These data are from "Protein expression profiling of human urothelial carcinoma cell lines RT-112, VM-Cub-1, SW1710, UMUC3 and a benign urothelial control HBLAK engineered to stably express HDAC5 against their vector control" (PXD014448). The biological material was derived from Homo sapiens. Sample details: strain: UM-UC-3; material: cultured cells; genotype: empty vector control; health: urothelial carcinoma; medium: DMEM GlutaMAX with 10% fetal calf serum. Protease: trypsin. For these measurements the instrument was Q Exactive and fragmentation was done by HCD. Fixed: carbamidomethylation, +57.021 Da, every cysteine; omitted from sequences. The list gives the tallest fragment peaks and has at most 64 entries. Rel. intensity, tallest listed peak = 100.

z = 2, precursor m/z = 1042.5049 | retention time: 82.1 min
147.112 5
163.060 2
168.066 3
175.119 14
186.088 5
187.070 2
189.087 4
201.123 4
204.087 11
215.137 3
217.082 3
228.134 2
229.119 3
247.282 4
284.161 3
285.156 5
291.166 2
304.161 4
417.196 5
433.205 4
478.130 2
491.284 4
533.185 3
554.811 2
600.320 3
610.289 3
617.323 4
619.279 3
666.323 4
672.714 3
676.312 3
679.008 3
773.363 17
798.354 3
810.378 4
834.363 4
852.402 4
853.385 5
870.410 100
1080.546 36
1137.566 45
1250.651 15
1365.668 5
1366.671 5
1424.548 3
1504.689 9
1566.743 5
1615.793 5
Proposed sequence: TSLDTSNDLGPLPPGWEER
ID confidence: high, 99%
Could also be: none in contention
Modified residues: none | Elemental formula: C90H138N24O33 | Monoisotopic mass: 2082.9858 Da | Explained intensity: 75% | Backbone bonds with an ion: 14 of 18 | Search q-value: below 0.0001 | Source protein: E3 ubiquitin-protein ligase NEDD4 (NEDD4, P46934) | Location: 883-901 | Species: Homo sapiens | Precursor neutral mass: 2082.995 Da | Residues whose order the peaks leave open: T1-S2, L3-D4, S6-N7, P11-L12
Fragment annotation:
y1 +R 175.119
y2 +E 304.161
y3 +E 433.205
y4 +W 619.279
y5 +G 676.312
y6 +P 773.363
y7 +P 870.410
y9 +PL 1080.546
y10 +G 1137.566
y11 +L 1250.651
y12 +D 1365.668
y14 +SN 1566.743
b2 +TS 189.087
b4 +LD 417.196
y7-18 852.402
y7-17 853.385
y11-17(2+) 617.323
b3-18 284.161
int(SL) 201.123
int(DT) 217.082
int(LD) 229.119
y12 M+1 1366.671